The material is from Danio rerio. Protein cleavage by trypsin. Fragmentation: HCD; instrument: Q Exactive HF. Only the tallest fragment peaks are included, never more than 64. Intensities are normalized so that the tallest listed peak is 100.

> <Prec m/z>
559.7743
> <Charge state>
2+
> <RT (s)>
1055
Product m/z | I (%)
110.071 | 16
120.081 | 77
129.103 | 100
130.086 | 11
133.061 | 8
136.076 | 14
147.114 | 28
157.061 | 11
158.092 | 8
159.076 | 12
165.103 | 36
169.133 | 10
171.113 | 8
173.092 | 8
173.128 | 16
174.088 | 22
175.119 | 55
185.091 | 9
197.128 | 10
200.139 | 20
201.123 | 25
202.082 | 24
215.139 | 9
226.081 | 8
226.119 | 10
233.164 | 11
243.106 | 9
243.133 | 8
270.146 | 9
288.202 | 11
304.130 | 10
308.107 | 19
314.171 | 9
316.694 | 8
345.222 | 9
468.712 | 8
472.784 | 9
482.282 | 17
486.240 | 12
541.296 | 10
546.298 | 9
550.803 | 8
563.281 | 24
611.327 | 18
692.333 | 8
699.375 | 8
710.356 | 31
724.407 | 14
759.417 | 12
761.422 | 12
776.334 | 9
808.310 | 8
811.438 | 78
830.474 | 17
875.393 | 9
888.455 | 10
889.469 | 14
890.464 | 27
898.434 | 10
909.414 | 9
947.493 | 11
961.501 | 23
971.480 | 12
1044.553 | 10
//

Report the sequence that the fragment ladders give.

Precursor: m/z 559.7743; charge: 2+; neutral mass: 1117.534 Da.

Stepping through the y ions from the C-terminus, beginning from water plus a proton (19.018):
y1 175.119: +156.101 = R
y2 288.202: +113.083 = L/I
y3 345.222: +57.020 = G
y4 482.282: +137.060 = H
y5 611.327: +129.045 = E
y6 724.407: +113.080 = L/I
y7 811.438: +87.031 = S
y8 971.480: +160.042 = C(+57.02)
Remaining mass between the last y ion and MH+: 147.06 = F

The matched peptide reads FC[Carbamidomethyl]SIEHGIR and has a calculated mass of 1117.534 Da. The masses do not tell L from I, so that choice is not read from the ladders.

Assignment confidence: high, 99%
Identified fragments: y1+ at 175.119, y2+ at 288.202, y3+ at 345.222, y4+ at 482.282, y5+ at 611.327, y6+ at 724.407, y7+ at 811.438, y8+ at 971.480, y8++ at 486.240, b2+ at 308.107, y1-NH3+ at 158.092, imm(H) at 110.071, imm(F) at 120.081